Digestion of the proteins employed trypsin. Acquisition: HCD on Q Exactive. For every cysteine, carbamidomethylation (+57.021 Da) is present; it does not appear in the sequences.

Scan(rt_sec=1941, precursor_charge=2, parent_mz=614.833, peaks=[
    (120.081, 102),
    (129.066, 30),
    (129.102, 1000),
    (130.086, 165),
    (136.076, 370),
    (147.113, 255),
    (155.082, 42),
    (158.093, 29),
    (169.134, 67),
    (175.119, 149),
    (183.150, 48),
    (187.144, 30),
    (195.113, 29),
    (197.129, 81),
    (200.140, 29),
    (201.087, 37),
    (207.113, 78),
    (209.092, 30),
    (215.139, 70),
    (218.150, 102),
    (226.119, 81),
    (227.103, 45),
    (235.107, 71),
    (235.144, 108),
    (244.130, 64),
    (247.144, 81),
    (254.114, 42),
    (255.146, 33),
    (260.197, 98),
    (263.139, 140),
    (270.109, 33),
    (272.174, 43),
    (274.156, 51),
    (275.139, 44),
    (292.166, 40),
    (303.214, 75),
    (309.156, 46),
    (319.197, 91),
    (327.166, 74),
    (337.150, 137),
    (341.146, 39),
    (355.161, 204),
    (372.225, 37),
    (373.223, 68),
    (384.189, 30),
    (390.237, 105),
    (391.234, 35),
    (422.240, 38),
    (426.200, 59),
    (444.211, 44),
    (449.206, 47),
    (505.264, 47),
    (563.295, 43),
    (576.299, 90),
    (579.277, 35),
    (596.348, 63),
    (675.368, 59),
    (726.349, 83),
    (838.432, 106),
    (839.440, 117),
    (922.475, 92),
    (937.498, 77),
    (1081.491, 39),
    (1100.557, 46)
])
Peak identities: 147.113 = y(1) | 218.150 = y(2) | 319.197 = y(3) | 390.237 = y(4) | 505.264 = y(5) | 576.299 = y(6) | 675.368 = y(7) | 838.432 = y(8) | 937.498 = y(9) | 1100.557 = y(10) | 292.166 = b(2) | 391.234 = b(3) | 129.102 = y(1)-H2O | 130.086 = y(1)-NH3 | 200.140 = y(2)-H2O | 372.225 = y(4)-H2O | 244.130 = y(5)-H2O(2+) | 274.156 = b(2)-H2O | 275.139 = b(2)-NH3 | 373.223 = b(3)-H2O | 426.200 = internal YVY | 449.206 = internal YVAD | 136.076 = immonium Y
Candidate: KYVYVADATAK
Confidence: almost certain
PTMs: none
Chemical formula: C57H89N13O17
Calculated mass: 1227.6499 Da
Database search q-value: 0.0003
Measured neutral mass: 1227.651 Da
Order not shown by the fragments: none